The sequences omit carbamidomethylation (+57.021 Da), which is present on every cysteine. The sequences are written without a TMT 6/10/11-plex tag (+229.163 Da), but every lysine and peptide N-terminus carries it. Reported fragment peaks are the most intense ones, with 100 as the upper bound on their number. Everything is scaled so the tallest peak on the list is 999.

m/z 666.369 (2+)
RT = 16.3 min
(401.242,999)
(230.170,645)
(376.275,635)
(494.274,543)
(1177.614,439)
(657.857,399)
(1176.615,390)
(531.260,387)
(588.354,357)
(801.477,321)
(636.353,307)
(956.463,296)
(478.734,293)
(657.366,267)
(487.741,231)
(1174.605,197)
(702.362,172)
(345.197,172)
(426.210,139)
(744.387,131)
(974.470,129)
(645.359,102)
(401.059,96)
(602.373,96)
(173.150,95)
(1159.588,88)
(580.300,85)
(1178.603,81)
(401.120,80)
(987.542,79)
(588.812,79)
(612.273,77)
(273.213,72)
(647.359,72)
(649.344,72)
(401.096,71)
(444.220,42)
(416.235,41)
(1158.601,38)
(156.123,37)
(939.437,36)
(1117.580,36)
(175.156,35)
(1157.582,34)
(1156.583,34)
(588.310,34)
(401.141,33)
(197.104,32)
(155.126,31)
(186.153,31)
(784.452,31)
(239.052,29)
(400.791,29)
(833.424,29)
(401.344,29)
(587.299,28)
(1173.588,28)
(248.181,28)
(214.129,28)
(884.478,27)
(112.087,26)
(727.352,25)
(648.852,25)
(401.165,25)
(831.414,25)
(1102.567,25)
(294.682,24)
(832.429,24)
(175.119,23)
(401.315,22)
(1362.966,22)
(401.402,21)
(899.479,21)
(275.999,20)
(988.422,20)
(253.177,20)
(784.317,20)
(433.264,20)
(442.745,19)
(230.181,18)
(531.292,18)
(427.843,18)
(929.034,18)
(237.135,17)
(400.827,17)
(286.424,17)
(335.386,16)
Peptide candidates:
  DADGRPDK (favoured, 75%)
Peak labels: y1 376.275, y3 588.354, y5 801.477, y5^2 401.242, y7 987.542, y7^2 494.274, b1 345.197, b2 416.235, b3 531.260, b5 744.387, b7 956.463, b7^2 478.734, y5-NH3 784.452, y6-NH3 899.479, b5-NH3 727.352, b7-NH3 939.437, prec-H2O^2 657.366, prec-NH3^2 657.857, internal GR 214.129, internal DGRP 426.210, Imm-R-NH3 112.087, cleaved tag 230.170

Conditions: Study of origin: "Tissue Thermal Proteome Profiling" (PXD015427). The analysed material came from Rattus norvegicus. Enzyme: trypsin. Peptides were fragmented with HCD and the spectra were recorded on Q Exactive.